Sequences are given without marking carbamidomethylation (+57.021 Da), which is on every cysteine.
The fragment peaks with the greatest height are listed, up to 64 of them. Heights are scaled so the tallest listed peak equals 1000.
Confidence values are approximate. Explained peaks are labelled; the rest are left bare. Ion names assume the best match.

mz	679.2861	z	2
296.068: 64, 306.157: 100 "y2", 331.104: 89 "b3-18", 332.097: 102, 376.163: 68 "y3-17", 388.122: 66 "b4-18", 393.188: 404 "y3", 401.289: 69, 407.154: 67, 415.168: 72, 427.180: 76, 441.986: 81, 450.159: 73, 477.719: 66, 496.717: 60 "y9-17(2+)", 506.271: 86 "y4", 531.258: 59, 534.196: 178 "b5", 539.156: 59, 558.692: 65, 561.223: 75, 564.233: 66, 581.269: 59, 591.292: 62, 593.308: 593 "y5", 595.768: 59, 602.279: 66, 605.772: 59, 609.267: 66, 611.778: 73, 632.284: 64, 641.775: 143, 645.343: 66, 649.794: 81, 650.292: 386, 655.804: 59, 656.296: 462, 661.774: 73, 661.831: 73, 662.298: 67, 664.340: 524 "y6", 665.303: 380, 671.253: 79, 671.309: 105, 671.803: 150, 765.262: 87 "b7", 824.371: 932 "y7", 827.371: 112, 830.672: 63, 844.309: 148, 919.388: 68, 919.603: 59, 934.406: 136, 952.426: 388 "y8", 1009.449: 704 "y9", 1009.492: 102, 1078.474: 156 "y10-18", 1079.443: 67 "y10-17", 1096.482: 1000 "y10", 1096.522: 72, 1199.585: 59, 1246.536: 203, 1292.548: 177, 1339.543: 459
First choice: CTSGQCASISMR [secure, 99%]
Molecular formula: C50H88N18O20S3; Calculated mass: 1356.5584 Da; Precursor error: -0.6 ppm; Bond coverage: 9 of 11; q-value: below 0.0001; Protein: Prolow-density lipoprotein receptor-related protein 1 isoform X1 (LOC106580049, A0A1S3NKZ3); Observed mass: 1356.558 Da

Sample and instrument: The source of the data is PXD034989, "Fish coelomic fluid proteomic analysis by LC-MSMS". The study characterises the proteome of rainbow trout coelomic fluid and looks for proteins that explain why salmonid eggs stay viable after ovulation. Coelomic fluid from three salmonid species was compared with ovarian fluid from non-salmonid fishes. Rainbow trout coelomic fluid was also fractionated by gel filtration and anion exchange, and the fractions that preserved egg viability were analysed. Proteins were cut into peptides with trypsin. The spectra were recorded on timsTOF Pro.